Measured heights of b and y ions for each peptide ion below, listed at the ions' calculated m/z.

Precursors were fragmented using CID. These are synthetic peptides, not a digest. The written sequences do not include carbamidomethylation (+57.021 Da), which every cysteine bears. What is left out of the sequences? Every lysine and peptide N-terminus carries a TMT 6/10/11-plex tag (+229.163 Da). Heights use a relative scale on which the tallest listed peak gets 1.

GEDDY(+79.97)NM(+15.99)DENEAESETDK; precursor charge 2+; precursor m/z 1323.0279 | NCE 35
[376.276,0.15] y(1)
[416.234,0.05] b(2)
[491.303,0.07] y(2)
[531.261,0.38] b(3)
[592.350,0.15] y(3)
[646.288,0.42] b(4)
[721.393,0.07] y(4)
[808.425,0.39] y(5)
[889.318,0.09] b(5)
[937.468,0.14] y(6)
[1003.361,0.13] b(6)
[1008.505,0.32] y(7)
[1137.547,0.11] y(8)
[1150.396,0.07] b(7)
[1251.590,0.47] y(9)
[1265.423,1.00] b(8)
[1380.633,0.57] y(10)
[1394.466,0.13] b(9)
[1495.660,0.10] y(11)
[1508.509,0.05] b(10)
[1637.551,0.13] b(11)
[1642.695,0.05] y(12)
[1708.588,0.08] b(12)
[1756.738,0.05] y(13)
[1837.631,0.19] b(13)
[1924.663,0.01] b(14)
[1999.768,0.13] y(14)

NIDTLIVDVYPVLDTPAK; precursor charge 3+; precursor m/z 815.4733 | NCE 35
[376.276,0.14] y(1)
[447.313,0.05] y(2)
[535.326,0.27] y(8)²⁺
[544.366,1.00] y(3)
[616.858,0.14] y(9)²⁺
[645.413,0.27] y(4)
[673.372,0.05] b(4)
[723.906,0.05] y(11)²⁺
[760.440,0.41] y(5)
[773.440,0.18] y(12)²⁺
[786.456,0.41] b(5)
[873.524,0.14] y(6)
[899.540,0.14] b(6)
[972.593,0.05] y(7)
[998.608,0.09] b(7)
[1069.646,0.59] y(8)
[1113.635,0.18] b(8)
[1212.704,0.36] b(9)
[1232.709,0.09] y(9)
[1375.767,0.45] b(10)

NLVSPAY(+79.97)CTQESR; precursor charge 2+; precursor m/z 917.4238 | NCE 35
[262.151,0.04] y(2)
[344.213,0.42] b(1)
[391.194,0.04] y(3)
[457.297,0.66] b(2)
[519.252,0.04] y(4)
[556.366,1.00] b(3)
[620.300,0.04] y(5)
[639.745,0.01] y(10)²⁺
[643.398,0.57] b(4)
[740.450,0.03] b(5)
[780.331,0.08] y(6)
[811.488,0.07] b(6)
[1023.360,0.09] y(7)
[1054.517,0.09] b(7)
[1094.397,0.11] y(8)
[1191.450,0.62] y(9)
[1214.548,0.04] b(8)
[1278.482,0.90] y(10)
[1315.595,0.02] b(9)
[1377.550,0.21] y(11)
[1443.654,0.03] b(10)
[1490.635,0.10] y(12)
[1572.697,0.10] b(11)
[1659.729,0.04] b(12)

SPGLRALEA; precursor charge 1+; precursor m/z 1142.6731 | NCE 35
[471.276,0.03] b(3)
[559.320,0.02] y(5)
[584.361,0.06] b(4)
[672.404,0.02] y(6)
[729.425,0.02] y(7)
[740.462,0.19] b(5)
[811.499,0.05] b(6)
[826.478,0.29] y(8)
[924.583,0.10] b(7)
[1053.625,1.00] b(8)

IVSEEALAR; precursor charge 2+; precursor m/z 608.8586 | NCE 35
[175.119,0.17] y(1)
[246.156,0.13] y(2)
[343.254,0.60] b(1)
[344.685,0.23] y(6)²⁺
[359.240,0.05] y(3)
[388.201,0.05] y(7)²⁺
[430.277,0.73] y(4)
[437.735,0.01] y(8)²⁺
[442.323,0.33] b(2)
[529.355,0.15] b(3)
[559.320,0.83] y(5)
[658.397,0.54] b(4)
[688.362,0.23] y(6)
[775.394,0.49] y(7)
[787.440,0.95] b(5)
[858.477,1.00] b(6)
[874.463,0.94] y(8)
[971.561,0.56] b(7)
[1042.598,0.43] b(8)

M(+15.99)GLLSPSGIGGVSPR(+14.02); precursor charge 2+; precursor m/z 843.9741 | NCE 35
[286.187,0.05] y(2)
[373.219,0.05] y(3)
[377.206,0.07] b(1)
[434.227,0.04] b(2)
[470.764,0.01] y(10)²⁺
[472.288,0.03] y(4)
[529.309,0.04] y(5)
[547.311,0.18] b(3)
[570.822,0.02] y(12)²⁺
[586.331,0.17] y(6)
[627.364,0.02] y(13)²⁺
[655.875,0.08] y(14)²⁺
[660.395,0.33] b(4)
[699.415,0.03] y(7)
[747.427,0.34] b(5)
[756.436,0.10] y(8)
[931.512,0.04] b(7)
[940.521,1.00] y(10)
[988.534,0.05] b(8)
[1027.553,0.79] y(11)
[1101.618,0.13] b(9)
[1140.637,0.46] y(12)
[1158.639,0.04] b(10)
[1215.661,0.03] b(11)
[1253.721,0.05] y(13)
[1310.743,0.28] y(14)
[1314.729,0.11] b(12)
[1401.761,0.10] b(13)
[1498.814,0.01] b(14)

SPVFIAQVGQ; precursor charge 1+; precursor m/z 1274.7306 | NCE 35
[513.323,0.08] b(3)
[660.392,0.24] b(4)
[773.476,0.38] b(5)
[844.513,0.30] b(6)
[861.483,0.08] y(8)
[958.536,0.07] y(9)
[972.572,0.75] b(7)
[1071.640,1.00] b(8)
[1128.661,0.50] b(9)

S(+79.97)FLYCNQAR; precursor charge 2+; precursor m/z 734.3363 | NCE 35
[246.156,0.04] y(2)
[374.215,0.08] y(3)
[397.169,0.34] b(1)
[462.721,0.01] y(7)²⁺
[488.258,0.18] y(4)
[536.256,0.01] y(8)²⁺
[544.237,0.05] b(2)
[648.288,0.61] y(5)
[657.321,0.49] b(3)
[811.352,0.87] y(6)
[820.384,0.40] b(4)
[924.436,0.50] y(7)
[980.415,0.11] b(5)
[1071.504,1.00] y(8)
[1094.458,0.09] b(6)
[1222.516,0.10] b(7)
[1293.554,0.12] b(8)

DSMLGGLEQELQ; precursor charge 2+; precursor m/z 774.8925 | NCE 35
[260.160,0.09] y(2)
[345.197,0.66] b(1)
[389.203,0.09] y(3)
[432.229,0.12] b(2)
[517.262,0.22] y(4)
[563.270,0.41] b(3)
[646.304,0.50] y(5)
[676.354,1.00] b(4)
[733.375,0.41] b(5)
[759.388,0.47] y(6)
[790.397,0.12] b(6)
[816.410,0.19] y(7)
[873.431,0.59] y(8)
[903.481,0.78] b(7)
[986.515,0.37] y(9)
[1032.523,0.78] b(8)
[1117.556,0.09] y(10)
[1160.582,0.28] b(9)
[1204.588,0.31] y(11)
[1289.625,0.66] b(10)
[1402.708,1.00] b(11)

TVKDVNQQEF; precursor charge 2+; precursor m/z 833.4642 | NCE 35
[331.218,0.03] b(1)
[430.286,0.02] b(2)
[501.323,0.06] b(5)²⁺
[558.345,0.12] b(6)²⁺
[622.374,0.22] b(7)²⁺
[665.289,0.01] y(5)
[668.359,0.08] y(9)²⁺
[686.403,0.62] b(8)²⁺
[750.925,1.00] b(9)²⁺
[764.357,0.04] y(6)
[787.544,0.08] b(3)
[902.571,0.23] b(4)
[1001.640,0.09] b(5)
[1115.682,0.07] b(6)
[1236.642,0.04] y(8)
[1243.741,0.05] b(7)
[1335.711,0.03] y(9)

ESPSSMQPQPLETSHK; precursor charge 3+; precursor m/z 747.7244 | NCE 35
[257.171,0.02] y(2)²⁺
[300.687,0.01] y(3)²⁺
[351.211,0.02] y(4)²⁺
[359.213,0.03] b(1)
[376.276,0.14] y(1)
[415.732,0.08] y(5)²⁺
[446.245,0.06] b(2)
[513.335,0.19] y(2)
[520.801,0.71] y(7)²⁺
[584.830,0.02] y(8)²⁺
[600.367,0.15] y(3)
[630.330,0.06] b(4)
[633.356,0.70] y(9)²⁺
[697.385,0.04] y(10)²⁺
[701.414,0.25] y(4)
[717.362,0.23] b(5)
[806.422,0.01] y(12)²⁺
[830.457,0.16] y(5)
[848.402,0.15] b(6)
[849.938,0.02] y(13)²⁺
[898.464,0.06] y(14)²⁺
[933.449,0.02] b(15)²⁺
[941.980,0.08] y(15)²⁺
[943.541,0.05] y(6)
[976.461,1.00] b(7)
[1040.594,0.60] y(7)
[1168.652,0.01] y(8)
[1201.572,0.32] b(9)
[1265.705,0.15] y(9)
[1540.751,0.02] b(12)

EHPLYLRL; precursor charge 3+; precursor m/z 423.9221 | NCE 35
[248.639,0.04] b(2)²⁺
[297.166,0.04] b(3)²⁺
[339.221,0.01] y(5)²⁺
[353.708,0.06] b(4)²⁺
[359.213,0.07] b(1)
[387.747,1.00] y(6)²⁺
[401.287,0.05] y(3)
[435.240,0.02] b(5)²⁺
[496.272,0.68] b(2)
[564.350,0.46] y(4)
[569.832,0.01] b(7)²⁺
[677.434,0.09] y(5)
[774.487,0.03] y(6)

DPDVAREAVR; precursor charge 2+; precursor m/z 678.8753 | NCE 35
[345.224,0.21] y(3)
[400.741,0.12] y(7)²⁺
[474.267,0.01] y(4)
[506.780,1.00] y(9)²⁺
[557.277,0.11] b(3)
[591.819,0.01] b(9)²⁺
[656.345,0.03] b(4)
[800.474,0.09] y(7)
[1012.553,0.20] y(9)
[1182.632,0.02] b(9)